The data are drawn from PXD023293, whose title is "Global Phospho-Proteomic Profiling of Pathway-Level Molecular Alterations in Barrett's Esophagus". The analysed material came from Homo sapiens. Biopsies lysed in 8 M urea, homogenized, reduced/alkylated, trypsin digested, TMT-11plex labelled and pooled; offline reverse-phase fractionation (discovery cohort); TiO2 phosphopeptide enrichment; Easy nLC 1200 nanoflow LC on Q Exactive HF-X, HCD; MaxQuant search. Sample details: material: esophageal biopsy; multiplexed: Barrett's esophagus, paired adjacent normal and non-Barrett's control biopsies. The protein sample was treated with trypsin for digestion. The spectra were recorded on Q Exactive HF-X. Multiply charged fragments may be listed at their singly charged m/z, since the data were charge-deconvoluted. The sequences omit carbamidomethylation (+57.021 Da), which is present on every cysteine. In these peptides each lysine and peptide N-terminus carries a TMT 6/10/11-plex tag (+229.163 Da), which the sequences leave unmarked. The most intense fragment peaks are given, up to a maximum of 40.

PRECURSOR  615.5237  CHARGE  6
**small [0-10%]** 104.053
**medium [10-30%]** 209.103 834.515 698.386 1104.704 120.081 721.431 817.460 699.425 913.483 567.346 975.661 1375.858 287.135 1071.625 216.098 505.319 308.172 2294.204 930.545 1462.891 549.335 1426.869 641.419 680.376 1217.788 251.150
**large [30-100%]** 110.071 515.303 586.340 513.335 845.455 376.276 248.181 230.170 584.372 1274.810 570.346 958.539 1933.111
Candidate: HLSMFILLPKDVEDESTGLEKIEK (confidence 99%)
Modified residues: only the fixed ones; Calculated mass: 3687.0980 Da; Error: +0.1 ppm; Explained intensity: 53%; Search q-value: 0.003; Residues the ladder does not order: H1-S3, L8-E15, K21-I22
Identified fragments:
mz,ion
376.28,y1
505.32,y2
975.66,y4
1104.70,y5
1217.79,y6
1274.81,y7
1375.86,y8
1462.89,y9
567.35,b3
698.39,b4
845.46,b5
958.54,b6
1071.63,b7
549.34,b3-H2O
680.38,b4-H2O
817.46,a5
930.55,a6
570.35,int. PKD
913.48,int. PKDVED
104.05,M immonium
110.07,H immonium
120.08,F immonium
230.17,whole tag